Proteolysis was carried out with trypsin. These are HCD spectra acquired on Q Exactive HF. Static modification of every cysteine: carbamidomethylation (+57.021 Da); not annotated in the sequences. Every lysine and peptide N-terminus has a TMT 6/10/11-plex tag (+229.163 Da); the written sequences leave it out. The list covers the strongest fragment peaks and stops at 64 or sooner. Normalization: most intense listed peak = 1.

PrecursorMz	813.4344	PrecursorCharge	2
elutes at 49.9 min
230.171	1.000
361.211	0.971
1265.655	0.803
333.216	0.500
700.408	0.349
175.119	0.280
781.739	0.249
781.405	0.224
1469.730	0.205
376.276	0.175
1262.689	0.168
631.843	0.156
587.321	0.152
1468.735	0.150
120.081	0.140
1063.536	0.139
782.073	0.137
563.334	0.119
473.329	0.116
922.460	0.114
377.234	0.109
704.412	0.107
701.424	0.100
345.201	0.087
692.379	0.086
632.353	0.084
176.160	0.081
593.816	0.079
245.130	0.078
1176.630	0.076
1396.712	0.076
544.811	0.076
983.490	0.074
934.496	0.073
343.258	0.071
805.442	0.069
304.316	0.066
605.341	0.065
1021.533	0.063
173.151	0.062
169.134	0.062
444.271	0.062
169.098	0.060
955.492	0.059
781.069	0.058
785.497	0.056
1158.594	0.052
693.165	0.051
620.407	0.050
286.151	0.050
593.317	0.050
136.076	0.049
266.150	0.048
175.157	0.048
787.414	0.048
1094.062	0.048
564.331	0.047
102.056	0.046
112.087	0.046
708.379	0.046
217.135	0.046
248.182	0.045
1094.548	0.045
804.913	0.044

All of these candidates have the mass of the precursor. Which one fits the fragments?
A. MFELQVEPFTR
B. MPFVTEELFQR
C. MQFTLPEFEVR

B; MPFVTEELFQR.

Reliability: confident, 99%
Identified fragments: 102.056 -> E immonium; 112.087 -> R-NH3 immonium; 120.081 -> F immonium; 175.119 -> y1; 217.135 -> internal-PF-CO; 230.171 -> tag ion; 245.130 -> internal-PF; 286.151 -> y2-NH3; 333.216 -> a1; 361.211 -> b1; 563.334 -> y4; 587.321 -> b3-H2O; 605.341 -> b3; 692.379 -> y5; 704.412 -> b4; 804.913 -> precursor-NH3++; 805.442 -> b5; 922.460 -> y7; 934.496 -> b6; 1021.533 -> y8; 1063.536 -> b7; 1158.594 -> b8-H2O; 1176.630 -> b8; 1265.655 -> y10